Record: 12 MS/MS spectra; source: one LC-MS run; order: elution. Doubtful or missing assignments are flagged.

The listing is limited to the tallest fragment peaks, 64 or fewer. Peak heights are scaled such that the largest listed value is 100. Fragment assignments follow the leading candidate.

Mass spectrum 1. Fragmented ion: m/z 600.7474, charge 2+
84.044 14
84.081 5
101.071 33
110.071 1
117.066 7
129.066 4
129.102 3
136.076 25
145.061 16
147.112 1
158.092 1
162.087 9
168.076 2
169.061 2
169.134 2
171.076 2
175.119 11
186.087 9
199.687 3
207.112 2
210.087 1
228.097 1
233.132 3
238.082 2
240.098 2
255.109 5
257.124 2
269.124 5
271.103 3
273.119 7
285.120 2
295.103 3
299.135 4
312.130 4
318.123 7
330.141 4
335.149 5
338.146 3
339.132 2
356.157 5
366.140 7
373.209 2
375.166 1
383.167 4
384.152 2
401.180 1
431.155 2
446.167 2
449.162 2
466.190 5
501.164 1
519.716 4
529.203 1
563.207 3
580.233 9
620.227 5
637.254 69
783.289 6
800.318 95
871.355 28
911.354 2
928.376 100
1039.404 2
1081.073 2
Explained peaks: 84.044 = immonium Q-NH3, 101.071 = immonium Q, 117.066 = a2, 129.066 = int(GA), 136.076 = immonium Y, 145.061 = b2, 158.092 = y1-NH3, 175.119 = y1, 186.087 = int(GQ), 255.109 = b3-H2O, 257.124 = int(QGA), 273.119 = b3, 312.130 = b4-H2O, 318.123 = y2-NH3, 330.141 = b4, 335.149 = y2, 383.167 = b5-H2O, 384.152 = b5-NH3, 401.180 = b5, 449.162 = y3-NH3, 466.190 = y3, 563.207 = y4-NH3, 580.233 = y4, 620.227 = y5-NH3, 637.254 = y5, 783.289 = y6-NH3, 800.318 = y6, 871.355 = y7, 911.354 = y8-NH3, 928.376 = y8, 1039.404 = y9-NH3
Interpretation: SGQGAYGNMC[+57.0215]R (confident)
Elemental formula: C46H73N17O17S2
Mass error: -0.8 ppm
Backbone bonds with an ion: 9 of 10

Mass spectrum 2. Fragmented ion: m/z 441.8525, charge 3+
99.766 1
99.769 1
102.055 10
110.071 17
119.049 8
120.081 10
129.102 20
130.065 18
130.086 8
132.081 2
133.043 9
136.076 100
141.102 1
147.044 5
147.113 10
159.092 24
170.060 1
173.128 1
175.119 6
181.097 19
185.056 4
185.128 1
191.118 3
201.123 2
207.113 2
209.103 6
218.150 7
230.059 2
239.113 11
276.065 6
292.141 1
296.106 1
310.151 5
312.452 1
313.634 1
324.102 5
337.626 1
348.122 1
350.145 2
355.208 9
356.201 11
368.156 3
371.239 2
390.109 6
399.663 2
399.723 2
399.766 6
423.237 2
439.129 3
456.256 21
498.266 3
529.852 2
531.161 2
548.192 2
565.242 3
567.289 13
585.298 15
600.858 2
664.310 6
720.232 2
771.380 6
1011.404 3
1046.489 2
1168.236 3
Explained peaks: 102.055 = immonium E, 110.071 = immonium H, 129.102 = y1-H2O, 130.086 = y1-NH3, 133.043 = immonium C(cam), 136.076 = immonium Y, 147.113 = y1, 159.092 = immonium W, 201.123 = y2-NH3, 209.103 = int(HA), 218.150 = y2, 239.113 = int(TH), 276.065 = int(C[+57.0215]D), 292.141 = int(THA-H2O), 296.106 = a2, 310.151 = int(THA), 324.102 = b2, 350.145 = int(ETH-H2O), 355.208 = y3, 368.156 = int(ETH), 390.109 = int(C[+57.0215]DN), 439.129 = b3, 456.256 = y4, 567.289 = y5-H2O, 585.298 = y5, 771.380 = y6
Interpretation: YC[+57.0215]DNWETHAK (confident)
Elemental formula: C57H78N16O19S
Mass error: +0.5 ppm
Backbone bonds with an ion: 8 of 9
From protein: NADH dehydrogenase [ubiquinone] 1 beta subcomplex subunit 6 (G4VSL8)
Protein positions: 143-152

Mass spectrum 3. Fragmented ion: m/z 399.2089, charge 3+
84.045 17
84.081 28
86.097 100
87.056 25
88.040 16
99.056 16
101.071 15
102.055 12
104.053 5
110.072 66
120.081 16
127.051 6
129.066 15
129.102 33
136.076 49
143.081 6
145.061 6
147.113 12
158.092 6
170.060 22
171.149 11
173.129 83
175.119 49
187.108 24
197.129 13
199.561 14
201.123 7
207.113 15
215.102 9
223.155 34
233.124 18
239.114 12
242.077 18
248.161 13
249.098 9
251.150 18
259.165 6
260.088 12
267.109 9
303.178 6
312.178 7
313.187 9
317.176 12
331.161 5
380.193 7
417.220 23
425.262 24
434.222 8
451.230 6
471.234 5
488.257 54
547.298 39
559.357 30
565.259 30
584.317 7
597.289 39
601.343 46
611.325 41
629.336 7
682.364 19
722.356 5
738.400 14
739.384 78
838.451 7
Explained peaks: 84.045 = immonium E-H2O, 86.097 = immonium L/I, 87.056 = a1, 101.071 = immonium Q, 102.055 = immonium E, 110.072 = immonium H, 158.092 = y1-NH3, 175.119 = y1, 303.178 = y2, 380.193 = int(LEH), 417.220 = y3, 434.222 = y7 2+, 451.230 = int(EHLA), 471.234 = y4-NH3, 488.257 = y4, 584.317 = y5-NH3, 601.343 = y5, 738.400 = y6
Interpretation: NTLEHLANQR (fairly confident)
Elemental formula: C49H82N18O17
Mass error: -4.7 ppm
Backbone bonds with an ion: 7 of 9
From protein: Gamma-glutamyltransferase-like protein 3 (T03 family) (A0A3Q0KIW6)
Protein positions: 261-270

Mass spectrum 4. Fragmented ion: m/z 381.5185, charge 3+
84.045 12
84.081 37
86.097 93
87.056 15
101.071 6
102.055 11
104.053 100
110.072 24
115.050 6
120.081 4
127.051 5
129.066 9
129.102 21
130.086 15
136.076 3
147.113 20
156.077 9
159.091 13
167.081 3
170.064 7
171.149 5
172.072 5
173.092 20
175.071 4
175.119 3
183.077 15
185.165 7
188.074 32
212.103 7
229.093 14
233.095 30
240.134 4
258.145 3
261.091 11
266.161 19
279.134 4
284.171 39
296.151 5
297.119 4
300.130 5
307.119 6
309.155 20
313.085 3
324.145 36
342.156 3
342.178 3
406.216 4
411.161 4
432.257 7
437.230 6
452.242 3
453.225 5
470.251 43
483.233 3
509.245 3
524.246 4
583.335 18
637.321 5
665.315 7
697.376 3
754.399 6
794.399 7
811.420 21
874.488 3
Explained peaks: 84.045 = immonium E-H2O, 84.081 = immonium K-NH3, 86.097 = immonium L/I, 87.056 = immonium N, 101.071 = int(AG-CO), 102.055 = immonium E, 104.053 = immonium M, 110.072 = immonium H, 115.050 = int(GG), 129.066 = int(AG), 129.102 = y1-H2O, 130.086 = y1-NH3, 147.113 = y1, 159.091 = immonium W, 172.072 = int(GN), 229.093 = int(GGN), 233.095 = a2, 261.091 = b2, 266.161 = y2-H2O, 284.171 = y2, 296.151 = int(WH-CO), 300.130 = int(AGGN), 324.145 = int(WH), 342.178 = int(GGNI), 406.216 = y7 2+, 437.230 = int(IWH), 452.242 = y3-H2O, 453.225 = y3-NH3, 470.251 = y3, 583.335 = y4, 697.376 = y5, 754.399 = y6, 794.399 = y7-NH3, 811.420 = y7
Interpretation: MEAGGNIWHK (confident)
Elemental formula: C50H75N15O14S
Mass error: -0.2 ppm
Backbone bonds with an ion: 8 of 9
From protein: Crp-related (G4V7B6)
Protein positions: 24-33

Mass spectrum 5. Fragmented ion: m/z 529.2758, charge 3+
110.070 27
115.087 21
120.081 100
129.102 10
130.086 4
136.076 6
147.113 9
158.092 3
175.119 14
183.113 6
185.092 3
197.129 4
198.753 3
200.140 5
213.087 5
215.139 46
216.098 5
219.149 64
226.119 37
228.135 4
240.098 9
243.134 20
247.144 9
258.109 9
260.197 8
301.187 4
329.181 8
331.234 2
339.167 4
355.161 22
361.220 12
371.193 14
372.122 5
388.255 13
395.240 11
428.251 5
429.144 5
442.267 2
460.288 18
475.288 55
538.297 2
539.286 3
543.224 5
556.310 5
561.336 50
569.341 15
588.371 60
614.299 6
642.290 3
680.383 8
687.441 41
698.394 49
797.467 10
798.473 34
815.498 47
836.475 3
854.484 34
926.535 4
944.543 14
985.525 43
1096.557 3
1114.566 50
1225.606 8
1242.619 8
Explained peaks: 110.070 = immonium H, 120.081 = immonium F, 158.092 = y1-NH3, 175.119 = y1, 197.129 = int(VP), 219.149 = a2, 226.119 = int(PQ), 240.098 = int(QE-H2O), 247.144 = b2, 258.109 = int(QE), 355.161 = int(PQE), 361.220 = y3, 460.288 = y4, 543.224 = int(PQEMG), 561.336 = y5, 642.290 = int(PQEMGV), 680.383 = y6-H2O, 698.394 = y6, 797.467 = y7, 836.475 = y8-H2O, 854.484 = y8, 985.525 = y9, 1096.557 = y10-H2O, 1114.566 = y10, 1225.606 = b11, 1242.619 = y11
Interpretation: FVPQEMGVHTVSVR (confident)
Elemental formula: C70H112N20O20S
Mass error: -1.7 ppm
Backbone bonds with an ion: 11 of 13

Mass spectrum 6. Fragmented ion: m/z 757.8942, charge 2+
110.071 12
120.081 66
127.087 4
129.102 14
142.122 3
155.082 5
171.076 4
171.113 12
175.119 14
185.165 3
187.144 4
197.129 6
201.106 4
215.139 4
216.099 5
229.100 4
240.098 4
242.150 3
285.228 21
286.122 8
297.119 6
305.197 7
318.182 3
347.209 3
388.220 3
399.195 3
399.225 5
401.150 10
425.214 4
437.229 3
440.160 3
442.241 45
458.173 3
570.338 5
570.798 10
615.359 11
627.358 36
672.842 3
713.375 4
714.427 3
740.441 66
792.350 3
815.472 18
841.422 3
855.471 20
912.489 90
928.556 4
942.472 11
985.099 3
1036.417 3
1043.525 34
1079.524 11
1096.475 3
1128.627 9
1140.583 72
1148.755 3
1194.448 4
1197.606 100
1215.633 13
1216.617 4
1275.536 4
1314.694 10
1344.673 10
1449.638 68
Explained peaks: 120.081 = immonium F, 127.087 = int(GP-CO), 155.082 = int(GP), 171.076 = int(P[+15.9949]G), 171.113 = b2, 175.119 = y1, 201.106 = int(PM-CO), 229.100 = int(PM), 242.150 = int(KP[+15.9949]), 286.122 = int(GPM), 318.182 = b3, 401.150 = int(PMGD), 425.214 = y4-NH3, 442.241 = y4, 570.338 = y5, 570.798 = y11 2+, 627.358 = y6, 672.842 = y13 2+, 740.441 = y7, 855.471 = y8, 912.489 = y9, 1043.525 = y10, 1140.583 = y11, 1197.606 = y12, 1344.673 = y13
Interpretation: GLFGPMGDIGKP[+15.9949]GPR (fairly confident) or GLFGPMGDIGKPGP[+15.9949]R (doubtful)
Localization is not certain.
Elemental formula: C67H107N19O19S
Mass error: +1.8 ppm
Backbone bonds with an ion: 11 of 14
From protein: Putative collagen alpha-1(V) chain (A0A5K4FDX2)
Protein positions: 365-379
Looks chimeric with: LTSSTNIQIVGDDLTVTNPKR (3+), giving 215.139 = b2, 615.359 = y5, 714.427 = y6, 815.472 = y7, 928.556 = y8, 1215.633 = y11, 1314.694 = y12

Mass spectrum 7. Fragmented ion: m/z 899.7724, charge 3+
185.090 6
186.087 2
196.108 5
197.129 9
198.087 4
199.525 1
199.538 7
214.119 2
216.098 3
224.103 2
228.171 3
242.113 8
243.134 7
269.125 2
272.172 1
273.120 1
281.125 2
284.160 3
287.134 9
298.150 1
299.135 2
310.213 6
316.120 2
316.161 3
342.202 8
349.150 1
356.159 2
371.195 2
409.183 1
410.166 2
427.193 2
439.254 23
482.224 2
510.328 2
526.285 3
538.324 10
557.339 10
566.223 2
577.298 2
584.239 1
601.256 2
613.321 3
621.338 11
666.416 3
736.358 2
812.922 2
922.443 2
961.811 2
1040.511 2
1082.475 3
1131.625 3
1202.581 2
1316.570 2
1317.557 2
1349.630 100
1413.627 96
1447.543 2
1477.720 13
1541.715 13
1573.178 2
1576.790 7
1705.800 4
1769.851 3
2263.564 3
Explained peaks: 242.113 = b3-H2O, 269.125 = int(TGQ-H2O), 273.120 = int(GQS), 284.160 = int(SPV), 287.134 = int(TGQ), 299.135 = b4-H2O, 310.213 = int(PVI), 342.202 = int(VIE), 371.195 = int(SSPV), 427.193 = b5-H2O, 439.254 = int(PVIE), 538.324 = int(PVIEV), 557.339 = y5-CH4SO, 601.256 = b7-H2O, 621.338 = y5, 666.416 = int(PVIEVK), 736.358 = y6, 922.443 = y7, 1082.475 = y8, 1316.570 = y10, 1349.630 = y11-CH4SO, 1413.627 = y11, 1477.720 = y12-CH4SO, 1541.715 = y12, 1576.790 = y13-CH4SO, 1769.851 = y14
Interpretation: GTTGQSSPVIEVKPSFC[+57.0215]WDSM[+15.9949]LVR (fairly confident)
Elemental formula: C117H185N31O38S2
Mass error: +0.6 ppm
Backbone bonds with an ion: 8 of 23
From protein: Transmembrane protein 256 homolog (G4VS51)
Protein positions: 17-40

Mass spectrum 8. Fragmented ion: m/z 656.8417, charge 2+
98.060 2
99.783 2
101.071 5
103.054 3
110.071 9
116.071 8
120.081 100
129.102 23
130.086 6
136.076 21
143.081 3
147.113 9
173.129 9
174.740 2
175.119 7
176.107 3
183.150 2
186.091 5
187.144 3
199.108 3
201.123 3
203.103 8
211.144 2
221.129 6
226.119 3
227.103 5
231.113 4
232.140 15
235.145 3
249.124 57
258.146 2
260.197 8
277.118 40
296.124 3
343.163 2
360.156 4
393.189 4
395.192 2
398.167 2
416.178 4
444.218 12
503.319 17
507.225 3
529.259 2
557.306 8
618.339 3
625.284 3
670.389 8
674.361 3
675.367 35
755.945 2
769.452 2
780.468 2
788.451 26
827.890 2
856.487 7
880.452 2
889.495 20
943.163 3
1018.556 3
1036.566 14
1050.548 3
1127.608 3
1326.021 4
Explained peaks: 175.119 = y1, 203.103 = a2, 232.140 = y2, 444.218 = y4, 557.306 = y5, 625.284 = b6-H2O, 670.389 = y6, 769.452 = y7, 856.487 = y8
Interpretation: [+42.0106]-STPESVLLPDGR (fairly confident)
Elemental formula: C56H93N15O21
Mass error: +1.4 ppm
Backbone bonds with an ion: 7 of 11
From protein: RRM domain-containing protein (G4VKF3)
Protein positions: 2-13

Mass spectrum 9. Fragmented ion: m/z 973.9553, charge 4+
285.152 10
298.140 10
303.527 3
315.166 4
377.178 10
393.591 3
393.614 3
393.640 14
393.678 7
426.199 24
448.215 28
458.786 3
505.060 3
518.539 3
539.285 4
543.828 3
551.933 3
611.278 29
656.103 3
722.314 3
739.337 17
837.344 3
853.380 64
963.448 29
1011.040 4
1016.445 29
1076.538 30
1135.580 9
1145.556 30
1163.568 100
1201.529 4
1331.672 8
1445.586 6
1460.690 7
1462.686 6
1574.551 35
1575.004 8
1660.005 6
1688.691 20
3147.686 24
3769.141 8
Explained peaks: 298.140 = int(PAE), 377.178 = y3, 426.199 = int(PAEQ), 448.215 = y4, 539.285 = int(PAEQI), 611.278 = y5, 722.314 = y6-NH3, 739.337 = y6, 853.380 = y7, 963.448 = b8, 1016.445 = y8, 1076.538 = b9, 1135.580 = a10, 1145.556 = b10-H2O, 1163.568 = b10, 1201.529 = y10, 1445.586 = y12, 1460.690 = b13, 1688.691 = y14
Interpretation: AYTINREDLSPAEQIIFDKGWEDNAYNQYASDR (fairly confident)
Elemental formula: C171H250N46O59
Mass error: -1.4 ppm
Backbone bonds with an ion: 13 of 32
From protein: Polypeptide N-acetylgalactosaminyltransferase (A0A3Q0KBU6)
Protein positions: 193-225

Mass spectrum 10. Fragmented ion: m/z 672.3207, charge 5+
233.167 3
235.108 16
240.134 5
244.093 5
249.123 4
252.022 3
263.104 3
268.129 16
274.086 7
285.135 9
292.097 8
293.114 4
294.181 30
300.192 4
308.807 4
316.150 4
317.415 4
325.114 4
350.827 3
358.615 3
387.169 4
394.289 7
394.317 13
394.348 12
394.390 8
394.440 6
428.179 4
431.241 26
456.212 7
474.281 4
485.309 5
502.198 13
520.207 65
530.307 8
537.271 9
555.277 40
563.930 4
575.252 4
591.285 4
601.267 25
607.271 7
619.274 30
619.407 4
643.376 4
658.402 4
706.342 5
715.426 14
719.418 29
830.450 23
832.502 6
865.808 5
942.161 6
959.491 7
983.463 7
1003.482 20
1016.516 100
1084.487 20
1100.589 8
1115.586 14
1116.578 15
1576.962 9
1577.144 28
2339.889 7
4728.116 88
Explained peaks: 235.108 = int(AY), 263.104 = int(DF), 274.086 = b3-H2O, 285.135 = int(HF), 292.097 = b3, 293.114 = int(YE), 294.181 = y2, 316.150 = int(SLD), 387.169 = b4-H2O, 431.241 = y3, 456.212 = b5-CH4SO, 502.198 = b5-H2O, 520.207 = b5, 530.307 = y4, 555.277 = b6-CH4SO, 601.267 = b6-H2O, 619.274 = b6, 658.402 = y5, 715.426 = y6, 830.450 = y7, 959.491 = y8, 1016.516 = y9, 1115.586 = y10
Interpretation: M[+15.9949]GSLDVPSTGSVNDFLKDAYEVGEDGKVHFK (fairly confident)
Elemental formula: C147H225N37O51S
Mass error: -5.9 ppm
Backbone bonds with an ion: 12 of 30

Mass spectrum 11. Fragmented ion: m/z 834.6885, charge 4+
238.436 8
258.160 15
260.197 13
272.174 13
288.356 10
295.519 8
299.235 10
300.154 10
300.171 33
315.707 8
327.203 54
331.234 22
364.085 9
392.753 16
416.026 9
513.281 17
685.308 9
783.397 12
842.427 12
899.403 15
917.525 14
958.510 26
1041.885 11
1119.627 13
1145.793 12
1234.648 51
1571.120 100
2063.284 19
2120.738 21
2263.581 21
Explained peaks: 260.197 = y2, 300.154 = int(LAD), 327.203 = b3, 331.234 = y3, 513.281 = b4, 917.525 = y9, 1119.627 = y11, 1234.648 = y12
Interpretation: NVIWVEDEKEGYVLADIKDTTGDTITVALK (tentative)

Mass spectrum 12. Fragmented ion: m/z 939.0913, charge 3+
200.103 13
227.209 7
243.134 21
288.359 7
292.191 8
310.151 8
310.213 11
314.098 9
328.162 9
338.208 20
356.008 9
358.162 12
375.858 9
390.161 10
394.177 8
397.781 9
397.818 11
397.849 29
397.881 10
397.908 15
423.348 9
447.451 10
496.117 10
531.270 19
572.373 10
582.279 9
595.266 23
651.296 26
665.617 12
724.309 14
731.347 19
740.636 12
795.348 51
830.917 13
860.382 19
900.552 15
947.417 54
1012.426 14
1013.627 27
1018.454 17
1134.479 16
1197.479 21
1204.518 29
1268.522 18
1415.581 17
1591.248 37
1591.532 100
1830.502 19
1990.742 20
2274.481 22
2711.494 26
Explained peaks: 310.213 = a3, 328.162 = int(QAQ), 338.208 = b3, 358.162 = int(LED), 531.270 = y4-CH4SO, 582.279 = b5, 595.266 = y4, 651.296 = b6-H2O, 724.309 = y5, 731.347 = y6-CH4SO, 795.348 = y6, 947.417 = y8-CH4SO, 1018.454 = y9-CH4SO, 1197.479 = y10, 1204.518 = y11-CH4SO, 1268.522 = y11, 1415.581 = y12
Interpretation: [-17.0265]-QLLEDSLQAQQYFADASEAESWM[+15.9949]R (fairly confident)
Elemental formula: C122H179N31O44S
Mass error: +2.8 ppm
Backbone bonds with an ion: 8 of 23
From protein: Spectrin alpha chain (A0A5K4F8H0)
Protein positions: 886-909

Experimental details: Sample species: Schistosoma mansoni. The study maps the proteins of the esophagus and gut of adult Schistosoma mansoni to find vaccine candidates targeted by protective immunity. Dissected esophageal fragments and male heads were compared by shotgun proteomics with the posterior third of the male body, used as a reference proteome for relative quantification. The sample: material: esophageal fragment; time: adult, 45 days after mouse infection. The proteins underwent trypsin digestion.